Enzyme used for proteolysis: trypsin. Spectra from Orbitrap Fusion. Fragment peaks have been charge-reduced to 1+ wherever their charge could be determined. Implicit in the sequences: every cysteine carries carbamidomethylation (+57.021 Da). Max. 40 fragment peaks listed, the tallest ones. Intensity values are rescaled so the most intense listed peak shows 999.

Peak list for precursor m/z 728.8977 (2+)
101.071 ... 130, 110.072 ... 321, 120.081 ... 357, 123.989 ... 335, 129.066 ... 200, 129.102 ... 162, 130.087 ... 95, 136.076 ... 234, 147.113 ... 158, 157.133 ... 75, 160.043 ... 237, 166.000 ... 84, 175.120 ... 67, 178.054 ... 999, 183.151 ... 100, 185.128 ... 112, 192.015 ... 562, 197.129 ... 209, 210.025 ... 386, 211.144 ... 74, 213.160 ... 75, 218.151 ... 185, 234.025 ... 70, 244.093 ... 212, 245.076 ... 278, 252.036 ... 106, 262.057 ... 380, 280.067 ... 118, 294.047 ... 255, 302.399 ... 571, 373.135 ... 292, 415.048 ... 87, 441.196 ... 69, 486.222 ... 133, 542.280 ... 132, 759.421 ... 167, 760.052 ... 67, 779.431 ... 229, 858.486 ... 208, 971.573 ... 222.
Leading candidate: GADEILVEAELVAK
Probability correct: 99%
Intensity explained: 25% | Cleavages seen: 8 of 13 | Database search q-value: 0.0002 | Neutral mass: 1455.781 Da
Ions assigned: b(4) = 373.135, y(9) = 971.573, b(3) = 244.093, y(8) = 858.486, b(2) = 129.066, y(2) = 218.151, y(7) = 759.421, y(1)-H2O = 129.102, y(1) = 147.113, b(5) = 486.222, a(2) = 101.071, y(1)-NH3 = 130.087